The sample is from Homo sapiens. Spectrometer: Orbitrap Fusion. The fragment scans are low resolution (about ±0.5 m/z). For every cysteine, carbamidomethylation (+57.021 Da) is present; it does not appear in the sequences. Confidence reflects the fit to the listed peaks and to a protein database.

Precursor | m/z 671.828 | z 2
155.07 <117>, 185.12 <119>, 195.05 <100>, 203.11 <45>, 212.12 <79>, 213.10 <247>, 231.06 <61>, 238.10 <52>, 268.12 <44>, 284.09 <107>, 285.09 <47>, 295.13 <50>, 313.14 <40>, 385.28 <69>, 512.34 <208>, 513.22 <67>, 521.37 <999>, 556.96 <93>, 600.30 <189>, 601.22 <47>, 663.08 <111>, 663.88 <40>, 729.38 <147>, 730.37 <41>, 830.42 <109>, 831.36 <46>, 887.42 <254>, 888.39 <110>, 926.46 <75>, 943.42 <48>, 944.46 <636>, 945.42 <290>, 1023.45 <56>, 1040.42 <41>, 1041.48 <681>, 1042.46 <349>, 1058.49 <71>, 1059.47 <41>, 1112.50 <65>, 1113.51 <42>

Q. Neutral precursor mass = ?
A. 1341.641 Da, the result of (m/z minus 1.00728) times 2.

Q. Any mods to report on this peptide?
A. Yes. Modification list: a heavy SILAC label on R13.

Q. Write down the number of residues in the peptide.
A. It has 13 residues.

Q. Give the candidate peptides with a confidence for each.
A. ETAPGGTESQSLR(+10)
Confidence: almost certain, 99%

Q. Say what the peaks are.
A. 185.12 [y1], 203.11 [a2], 213.10 [b2-H2O], 231.06 [b2], 284.09 [b3-H2O], 385.28 [y3], 512.34 [y10-H2O++], 521.37 [y10++], 556.96 [y11++], 600.30 [y5], 601.22 [y5 iso1], 663.08 [parent-H2O++], 729.38 [y6], 730.37 [y6 iso1], 830.42 [y7], 831.36 [y7 iso1], 887.42 [y8], 888.39 [y8 iso1], 926.46 [y9-H2O], 944.46 [y9], 945.42 [y9 iso1], 1023.45 [y10-H2O], 1041.48 [y10], 1042.46 [y10 iso1], 1112.50 [y11], 1113.51 [y11 iso1]

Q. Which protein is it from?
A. Rho GTPase-activating protein 18 (ARHGAP18, Q8N392), residues 183 to 195.

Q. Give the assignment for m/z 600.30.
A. The peak at m/z 600.30 is the ion y5, which here means the last 5 residues (SQSLR), charge 1+.

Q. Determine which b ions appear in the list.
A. b2.